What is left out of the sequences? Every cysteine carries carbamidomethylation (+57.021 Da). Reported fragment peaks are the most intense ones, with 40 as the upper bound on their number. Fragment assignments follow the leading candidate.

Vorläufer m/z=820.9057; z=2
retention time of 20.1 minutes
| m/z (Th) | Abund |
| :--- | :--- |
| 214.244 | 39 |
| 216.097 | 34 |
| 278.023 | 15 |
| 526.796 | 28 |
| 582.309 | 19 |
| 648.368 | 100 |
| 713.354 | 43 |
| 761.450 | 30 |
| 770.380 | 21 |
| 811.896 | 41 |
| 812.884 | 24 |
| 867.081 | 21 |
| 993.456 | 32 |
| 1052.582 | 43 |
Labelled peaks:
y5	648.368
y6 +I	761.450
y9 +GPH	1052.582
y9²⁺	526.796
y14²⁺	713.354
y15²⁺ +N	770.380
b2 +TN	216.097
precursor-H2O²⁺	811.896
What it could be: {"TNSGGGDGPHISSK[Lactyl]VR": "35%", "anything else": "65%"}
Measured neutral mass: 1639.797 Da

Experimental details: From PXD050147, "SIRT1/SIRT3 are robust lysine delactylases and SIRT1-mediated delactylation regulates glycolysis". Sample organism: Homo sapiens. The protease here was trypsin. Acquired on Q Exactive HF with HCD.